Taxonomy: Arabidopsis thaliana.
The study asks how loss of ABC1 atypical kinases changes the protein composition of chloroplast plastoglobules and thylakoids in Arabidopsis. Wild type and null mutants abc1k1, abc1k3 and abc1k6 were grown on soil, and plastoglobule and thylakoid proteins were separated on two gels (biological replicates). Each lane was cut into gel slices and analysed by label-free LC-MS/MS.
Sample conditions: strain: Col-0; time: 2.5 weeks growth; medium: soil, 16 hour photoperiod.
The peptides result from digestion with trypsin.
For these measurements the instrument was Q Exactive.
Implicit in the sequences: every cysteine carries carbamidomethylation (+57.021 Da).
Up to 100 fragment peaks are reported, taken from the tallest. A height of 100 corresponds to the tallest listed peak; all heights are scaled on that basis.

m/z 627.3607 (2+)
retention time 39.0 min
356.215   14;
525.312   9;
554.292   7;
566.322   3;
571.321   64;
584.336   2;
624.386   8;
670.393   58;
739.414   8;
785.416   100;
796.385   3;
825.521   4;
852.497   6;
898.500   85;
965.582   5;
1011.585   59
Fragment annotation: {"785.416": "y(7)", "898.500": "y(8)", "571.321": "y(5)", "1011.585": "y(9)", "670.393": "y(6)", "356.215": "b(3)", "554.292": "y(5)-NH3", "566.322": "b(5)-H2O", "584.336": "b(5)"}
Best match: EIIIDVPLAS(+27.99)R (85%); alternatively anything else (15%)
Calculated monoisotopic mass: 1252.7027 Da; Precursor mass error: +3.3 ppm; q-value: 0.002